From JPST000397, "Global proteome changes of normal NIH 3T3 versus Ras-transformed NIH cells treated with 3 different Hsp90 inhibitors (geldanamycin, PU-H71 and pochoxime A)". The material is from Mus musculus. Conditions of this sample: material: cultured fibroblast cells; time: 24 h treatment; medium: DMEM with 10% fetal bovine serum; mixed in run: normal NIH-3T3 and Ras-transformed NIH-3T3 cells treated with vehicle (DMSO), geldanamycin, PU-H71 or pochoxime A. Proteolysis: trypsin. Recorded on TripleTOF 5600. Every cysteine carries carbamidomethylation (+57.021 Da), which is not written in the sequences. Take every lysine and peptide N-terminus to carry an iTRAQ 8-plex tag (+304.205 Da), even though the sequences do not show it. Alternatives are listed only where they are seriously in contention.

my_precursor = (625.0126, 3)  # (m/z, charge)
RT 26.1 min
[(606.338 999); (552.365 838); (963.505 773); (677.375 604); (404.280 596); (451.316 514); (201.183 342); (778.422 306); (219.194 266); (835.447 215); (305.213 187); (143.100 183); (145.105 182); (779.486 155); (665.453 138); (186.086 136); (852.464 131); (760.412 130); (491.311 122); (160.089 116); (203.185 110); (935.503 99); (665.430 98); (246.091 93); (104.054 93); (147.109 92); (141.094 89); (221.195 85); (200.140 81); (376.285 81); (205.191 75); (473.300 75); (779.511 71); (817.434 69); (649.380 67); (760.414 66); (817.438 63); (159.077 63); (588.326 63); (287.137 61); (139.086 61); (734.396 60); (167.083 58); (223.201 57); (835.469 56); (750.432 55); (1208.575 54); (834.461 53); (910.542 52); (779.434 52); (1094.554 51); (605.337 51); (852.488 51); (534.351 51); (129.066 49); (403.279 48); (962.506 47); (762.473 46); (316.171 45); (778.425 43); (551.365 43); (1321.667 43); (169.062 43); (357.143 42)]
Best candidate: VSDATGQMNLTK, confident, 99%
Modified residues: only the fixed ones
Elemental formula: C65[13C]14H137N21[15N]2O26S
Monoisotopic mass: 1872.0236 Da
Cleavages seen: 11 of 11
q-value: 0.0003
Protein's organism: Mus musculus
Ion assignments:
m/z 451.316: y1
m/z 552.365: y2
m/z 665.453: y3
m/z 779.486: y4
m/z 910.542: y5
m/z 404.280: b1
m/z 491.311: b2
m/z 606.338: b3
m/z 677.375: b4
m/z 778.425: b5
m/z 835.447: b6
m/z 963.505: b7
m/z 1094.554: b8
m/z 1208.575: b9
m/z 1321.667: b10
m/z 534.351: y2-H2O
m/z 762.473: y4-NH3
m/z 473.300: b2-H2O
m/z 588.326: b3-H2O
m/z 760.414: b5-H2O
m/z 817.438: b6-H2O
m/z 376.285: a1
m/z 649.380: a4
m/z 750.432: a5
m/z 935.503: a7
m/z 159.077: int(TG)
m/z 186.086: int(GQ)
m/z 246.091: int(MN)
m/z 104.054: imm(M)
m/z 305.213: tag ion